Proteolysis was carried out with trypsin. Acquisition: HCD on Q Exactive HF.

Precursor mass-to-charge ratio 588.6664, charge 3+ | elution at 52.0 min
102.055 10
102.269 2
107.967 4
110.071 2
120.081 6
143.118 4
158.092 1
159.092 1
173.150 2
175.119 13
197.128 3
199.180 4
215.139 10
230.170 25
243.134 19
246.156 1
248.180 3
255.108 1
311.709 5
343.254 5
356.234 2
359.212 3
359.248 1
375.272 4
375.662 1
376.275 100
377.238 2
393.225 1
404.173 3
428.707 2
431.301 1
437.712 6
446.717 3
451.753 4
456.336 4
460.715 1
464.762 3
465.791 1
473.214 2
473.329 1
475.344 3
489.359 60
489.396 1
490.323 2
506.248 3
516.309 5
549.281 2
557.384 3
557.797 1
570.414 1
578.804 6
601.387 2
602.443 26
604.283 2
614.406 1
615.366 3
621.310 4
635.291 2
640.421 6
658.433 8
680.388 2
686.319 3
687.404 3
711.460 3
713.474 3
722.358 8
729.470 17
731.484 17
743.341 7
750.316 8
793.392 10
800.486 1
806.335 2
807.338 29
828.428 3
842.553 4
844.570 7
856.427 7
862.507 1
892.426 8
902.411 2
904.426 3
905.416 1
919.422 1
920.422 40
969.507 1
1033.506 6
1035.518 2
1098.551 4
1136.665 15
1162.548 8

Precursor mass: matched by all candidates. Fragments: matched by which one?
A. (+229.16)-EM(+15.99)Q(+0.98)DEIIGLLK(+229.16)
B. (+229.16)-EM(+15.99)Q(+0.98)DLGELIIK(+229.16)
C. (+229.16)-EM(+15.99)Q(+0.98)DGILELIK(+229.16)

Choice C, (+229.16)-EM(+15.99)Q(+0.98)DGILELIK(+229.16).

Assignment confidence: 99%
Peak assignments: 102.055 [Imm-E]; 215.139 [internal-LE-CO]; 230.170 [whole tag]; 243.134 [internal-LE]; 359.212 [b1]; 359.248 [y1-NH3]; 376.275 [y1]; 377.238 [y8³⁺]; 489.359 [y2]; 506.248 [b2]; 602.443 [y3]; 635.291 [b3]; 686.319 [b4-CH4SO]; 713.474 [y4-H2O]; 731.484 [y4]; 743.341 [b5-CH4SO]; 750.316 [b4]; 807.338 [b5]; 844.570 [y5]; 856.427 [b6-CH4SO]; 892.426 [a6]; 902.411 [b6-H2O]; 920.422 [b6]; 969.507 [b7-CH4SO]; 1033.506 [b7]; 1098.551 [b8-CH4SO]; 1162.548 [b8]